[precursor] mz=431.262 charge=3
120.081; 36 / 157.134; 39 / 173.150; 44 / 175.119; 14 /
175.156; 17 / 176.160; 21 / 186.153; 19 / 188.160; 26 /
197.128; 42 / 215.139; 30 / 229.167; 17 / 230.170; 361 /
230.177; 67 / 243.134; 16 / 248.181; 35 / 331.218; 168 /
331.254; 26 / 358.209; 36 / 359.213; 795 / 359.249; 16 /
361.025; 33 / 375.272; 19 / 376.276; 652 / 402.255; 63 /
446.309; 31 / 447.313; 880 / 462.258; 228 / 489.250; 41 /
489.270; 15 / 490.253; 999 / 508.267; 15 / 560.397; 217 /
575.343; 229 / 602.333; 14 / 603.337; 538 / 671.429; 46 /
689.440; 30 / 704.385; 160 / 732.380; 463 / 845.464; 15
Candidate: [+229.1629]-EMLELAK[+229.1629]
Certainty: 99%
PTMs: a TMT 6/10/11-plex tag on the N-terminus and a TMT 6/10/11-plex tag on K7
Calculated mass: 1290.7623 Da
Bonds covered: 6 of 6
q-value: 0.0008
Protein: 26S proteasome non-ATPase regulatory subunit 14 (PSMD14, O00487)
Species: Homo sapiens
Annotation: 376.276 [y1], 447.313 [y2], 560.397 [y3], 689.440 [y4], 359.213 [b1], 490.253 [b2], 603.337 [b3], 732.380 [b4], 845.464 [b5], 359.249 [y1-17], 671.429 [y4-18], 331.218 [a1], 462.258 [a2], 575.343 [a3], 704.385 [a4], 215.139 [int. LE-28], 243.134 [int. LE], 230.170 [intact tag]

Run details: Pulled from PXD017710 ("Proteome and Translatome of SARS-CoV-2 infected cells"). The biological material was derived from Homo sapiens. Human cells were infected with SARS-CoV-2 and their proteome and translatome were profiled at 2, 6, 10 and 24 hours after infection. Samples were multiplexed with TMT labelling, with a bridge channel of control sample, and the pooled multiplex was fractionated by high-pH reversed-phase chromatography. Sample details: run type: fraction series; material: cells; fraction: 4. Protein cleavage by trypsin. Mass spectrometer: Q Exactive HF. Fragmentation method: HCD.